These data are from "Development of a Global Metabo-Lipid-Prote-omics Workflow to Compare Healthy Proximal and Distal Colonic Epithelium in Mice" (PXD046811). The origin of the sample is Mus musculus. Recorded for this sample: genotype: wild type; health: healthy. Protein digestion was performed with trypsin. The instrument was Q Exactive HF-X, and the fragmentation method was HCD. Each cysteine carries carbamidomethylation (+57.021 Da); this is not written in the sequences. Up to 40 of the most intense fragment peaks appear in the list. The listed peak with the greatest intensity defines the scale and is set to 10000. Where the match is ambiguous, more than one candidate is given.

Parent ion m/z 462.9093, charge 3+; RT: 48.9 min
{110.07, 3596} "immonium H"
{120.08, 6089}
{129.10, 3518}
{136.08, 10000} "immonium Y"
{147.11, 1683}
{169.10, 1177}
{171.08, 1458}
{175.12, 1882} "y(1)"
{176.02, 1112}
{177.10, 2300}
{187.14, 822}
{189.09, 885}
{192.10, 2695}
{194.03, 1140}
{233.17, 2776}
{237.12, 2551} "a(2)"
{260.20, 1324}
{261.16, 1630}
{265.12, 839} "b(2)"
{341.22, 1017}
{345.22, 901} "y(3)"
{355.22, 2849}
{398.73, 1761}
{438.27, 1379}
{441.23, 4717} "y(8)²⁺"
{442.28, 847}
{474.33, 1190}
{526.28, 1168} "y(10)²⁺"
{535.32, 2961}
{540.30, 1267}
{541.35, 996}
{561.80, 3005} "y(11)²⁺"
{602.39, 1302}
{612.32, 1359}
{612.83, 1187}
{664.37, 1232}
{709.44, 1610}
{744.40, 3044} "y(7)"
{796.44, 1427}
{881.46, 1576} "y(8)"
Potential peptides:
#1 YTAGIHGNEVLGR, probability 0.99
Modifications: none; Elemental formula: C60H95N19O19; Calculated mass: 1385.7052 Da; Precursor error: +0.7 ppm; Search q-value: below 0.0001; From protein: Adipocyte enhancer-binding protein 1 (Aebp1, Q640N1); Organism: Mus musculus; Observed mass: 1385.706 Da